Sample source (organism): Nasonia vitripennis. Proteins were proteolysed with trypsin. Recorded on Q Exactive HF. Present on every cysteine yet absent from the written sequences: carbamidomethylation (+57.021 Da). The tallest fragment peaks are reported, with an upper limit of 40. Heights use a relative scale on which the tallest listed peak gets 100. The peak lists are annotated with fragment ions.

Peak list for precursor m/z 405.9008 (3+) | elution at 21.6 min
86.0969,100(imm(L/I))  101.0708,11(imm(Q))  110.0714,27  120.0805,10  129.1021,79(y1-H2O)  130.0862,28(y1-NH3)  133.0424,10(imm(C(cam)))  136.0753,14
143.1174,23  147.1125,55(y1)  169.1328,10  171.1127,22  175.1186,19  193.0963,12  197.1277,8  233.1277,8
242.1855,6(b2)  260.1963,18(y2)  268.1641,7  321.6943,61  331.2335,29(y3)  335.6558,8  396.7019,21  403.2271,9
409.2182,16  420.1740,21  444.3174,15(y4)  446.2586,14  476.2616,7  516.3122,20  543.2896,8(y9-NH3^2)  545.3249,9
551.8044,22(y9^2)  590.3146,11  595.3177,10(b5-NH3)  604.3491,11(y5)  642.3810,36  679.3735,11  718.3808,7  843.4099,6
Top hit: LKQQNCLAIK, 99%
PTMs: only the fixed ones
Molecular formula: C52H94N16O15S
Calculated mass: 1214.6805 Da
Precursor mass error: +0.0 ppm
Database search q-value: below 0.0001
Protein: Phosphoribosylformylglycinamidine synthase (A0A7M7QV66)
Position in protein: 1237-1246
Organism: Nasonia vitripennis
Observed mass: 1214.681 Da
Order not fixed by the main ion series: Q3-N5
Likely co-fragmented peptide: VAPVAVEK (2+), giving b2 171.11 | b3 268.16 | y4 446.26 | y5 545.32 | y6 642.38